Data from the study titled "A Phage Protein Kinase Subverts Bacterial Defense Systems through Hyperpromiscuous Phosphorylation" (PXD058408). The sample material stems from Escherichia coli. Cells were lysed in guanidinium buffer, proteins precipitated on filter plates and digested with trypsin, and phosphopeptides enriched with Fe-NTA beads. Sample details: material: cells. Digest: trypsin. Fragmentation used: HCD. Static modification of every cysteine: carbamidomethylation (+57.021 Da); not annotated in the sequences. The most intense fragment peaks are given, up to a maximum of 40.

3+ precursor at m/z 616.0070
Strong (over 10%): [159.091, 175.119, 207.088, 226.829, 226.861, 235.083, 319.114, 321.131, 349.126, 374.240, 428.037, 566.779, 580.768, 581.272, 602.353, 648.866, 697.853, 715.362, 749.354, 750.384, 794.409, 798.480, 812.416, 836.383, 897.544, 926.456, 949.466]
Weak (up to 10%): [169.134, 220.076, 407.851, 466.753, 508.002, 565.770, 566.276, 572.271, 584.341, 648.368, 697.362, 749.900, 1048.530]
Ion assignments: 749.354 y6; 836.383 y7; 949.466 y8; 1048.530 y9; 602.353 b6; 798.480 b8; 897.544 b9; 584.341 b6-H2O
ID: AKSTLTPVVISNMDEIK (prob. 90%)
PTMs: none; Molecular formula: C80H140N20O27S; Error: +4.0 ppm; Share of listed intensity explained: 18%; Cleavages seen: 5 of 16; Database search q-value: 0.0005; Protein's organism: Escherichia coli